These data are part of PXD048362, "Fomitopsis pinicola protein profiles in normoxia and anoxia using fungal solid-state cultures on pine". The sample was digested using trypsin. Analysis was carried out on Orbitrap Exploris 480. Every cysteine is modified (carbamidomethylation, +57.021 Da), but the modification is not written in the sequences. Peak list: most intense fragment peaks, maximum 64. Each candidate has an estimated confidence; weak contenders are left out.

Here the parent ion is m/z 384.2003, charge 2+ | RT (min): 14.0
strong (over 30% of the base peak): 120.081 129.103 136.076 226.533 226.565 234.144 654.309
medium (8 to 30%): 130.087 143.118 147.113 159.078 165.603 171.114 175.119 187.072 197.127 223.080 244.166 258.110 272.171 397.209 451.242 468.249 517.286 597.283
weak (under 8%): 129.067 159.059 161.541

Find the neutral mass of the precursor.
The neutral mass is 766.386 Da, from (m/z − 1.00728) × 2.

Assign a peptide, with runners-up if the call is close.
LGEAYSK (0.99)

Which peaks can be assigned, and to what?
y1-H2O 129.103; y1-NH3 130.087; immonium Y 136.076; a2 143.118; y1 147.113; int. GE-CO 159.078; b2 171.114; int. GE 187.072; y2 234.144; int. GEA 258.110; y3 397.209; y4 468.249; y5 597.283; y6 654.309

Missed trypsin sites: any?
Missed cleavages: none.

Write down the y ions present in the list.
y1, y2, y3, y4, y5 and y6.